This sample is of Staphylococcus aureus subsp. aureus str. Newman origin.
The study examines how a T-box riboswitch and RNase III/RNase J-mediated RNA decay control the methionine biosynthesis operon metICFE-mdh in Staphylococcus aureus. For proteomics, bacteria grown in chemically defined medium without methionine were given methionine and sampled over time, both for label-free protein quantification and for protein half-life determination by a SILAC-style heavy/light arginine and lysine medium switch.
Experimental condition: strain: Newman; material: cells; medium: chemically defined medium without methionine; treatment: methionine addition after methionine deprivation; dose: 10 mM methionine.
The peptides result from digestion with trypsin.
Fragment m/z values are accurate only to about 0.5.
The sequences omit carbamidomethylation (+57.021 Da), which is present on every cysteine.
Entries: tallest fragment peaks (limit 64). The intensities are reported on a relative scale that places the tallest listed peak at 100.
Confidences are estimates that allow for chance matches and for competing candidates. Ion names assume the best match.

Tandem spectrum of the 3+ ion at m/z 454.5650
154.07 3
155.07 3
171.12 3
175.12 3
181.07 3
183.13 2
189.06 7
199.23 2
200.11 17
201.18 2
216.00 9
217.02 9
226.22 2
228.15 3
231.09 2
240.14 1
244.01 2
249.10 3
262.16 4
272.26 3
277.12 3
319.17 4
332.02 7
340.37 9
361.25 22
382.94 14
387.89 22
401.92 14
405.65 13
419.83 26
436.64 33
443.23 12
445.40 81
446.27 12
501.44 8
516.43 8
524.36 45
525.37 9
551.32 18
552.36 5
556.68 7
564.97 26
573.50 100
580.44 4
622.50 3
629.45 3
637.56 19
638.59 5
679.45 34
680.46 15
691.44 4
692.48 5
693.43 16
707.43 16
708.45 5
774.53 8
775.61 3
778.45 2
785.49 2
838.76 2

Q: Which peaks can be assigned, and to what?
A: 175.12 -> y1 | 262.16 -> y2 | 361.25 -> y3 | 524.36 -> y4 | 637.56 -> y5 | 319.17 -> y5^2 | 774.53 -> y6 | 387.89 -> y6^2 | 516.43 -> y8^2 | 573.50 -> y9^2 | 382.94 -> y9^3 | 419.83 -> b7^2 | 501.44 -> b8^2 | 199.23 -> b2-H2O | 443.23 -> b4-NH3 | 189.06 -> a2 | 525.37 -> y4 13C | 638.59 -> y5 13C | 775.61 -> y6 13C

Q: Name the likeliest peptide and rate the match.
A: SENEKHLYVSR - 99%

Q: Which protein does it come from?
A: DAHP synthetase-chorismate mutase (NWMN_1630, A0A0H3K927), residues 87 to 97.

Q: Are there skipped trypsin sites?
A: Total missed: 1 (after K5).

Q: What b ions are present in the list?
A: b7 and b8.